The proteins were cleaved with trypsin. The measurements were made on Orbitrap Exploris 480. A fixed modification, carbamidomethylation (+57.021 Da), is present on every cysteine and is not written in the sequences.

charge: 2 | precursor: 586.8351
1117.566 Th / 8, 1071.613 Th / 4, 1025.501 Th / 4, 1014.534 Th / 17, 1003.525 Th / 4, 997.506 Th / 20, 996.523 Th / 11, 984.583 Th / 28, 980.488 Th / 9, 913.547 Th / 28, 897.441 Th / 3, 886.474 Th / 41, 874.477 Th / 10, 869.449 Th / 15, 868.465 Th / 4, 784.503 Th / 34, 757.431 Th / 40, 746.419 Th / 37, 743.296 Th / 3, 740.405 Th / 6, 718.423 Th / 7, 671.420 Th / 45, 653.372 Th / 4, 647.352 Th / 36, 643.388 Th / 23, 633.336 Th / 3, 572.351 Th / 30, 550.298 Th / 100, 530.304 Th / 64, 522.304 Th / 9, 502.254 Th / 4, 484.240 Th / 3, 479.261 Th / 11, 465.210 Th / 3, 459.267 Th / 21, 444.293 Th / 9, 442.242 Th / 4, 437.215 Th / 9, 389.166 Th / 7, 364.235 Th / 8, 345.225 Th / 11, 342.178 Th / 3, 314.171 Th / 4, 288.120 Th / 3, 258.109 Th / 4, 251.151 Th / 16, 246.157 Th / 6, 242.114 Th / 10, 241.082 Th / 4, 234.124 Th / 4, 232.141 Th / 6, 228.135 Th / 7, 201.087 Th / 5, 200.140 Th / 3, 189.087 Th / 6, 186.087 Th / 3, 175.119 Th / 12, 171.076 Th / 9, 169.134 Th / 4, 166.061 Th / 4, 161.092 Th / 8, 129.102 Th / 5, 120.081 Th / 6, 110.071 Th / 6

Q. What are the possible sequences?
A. {"TSAELVQVIGR": "99%"}

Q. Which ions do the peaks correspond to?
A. y6 (671.420); y7 (784.503); y5 (572.351); y8 (913.547); y9 (984.583); y1 (175.119); y3 (345.225); b3-H2O (242.114); y4 (444.293); b2-H2O (171.076); a2 (161.092); b4 (389.166); y2 (232.141); b2 (189.087); int. AEL (314.171); y10 (1071.613); b5 (502.254); int. SAE (288.120); b5-H2O (484.240)
Another precursor seems to contribute: IHLDAPVQENLANVAR, 3+, precursor 587.32. Ions: y2 (246.157); b2 (251.151); b3 (364.235); y4 (459.267); b4 (479.261); y5 (530.304); b5 (550.298); y6 (643.388); b6 (647.352); b7 (746.419); y7 (757.431); b8 (874.477); y8 (886.474); b9 (1003.525); y9 (1014.534); b10 (1117.566)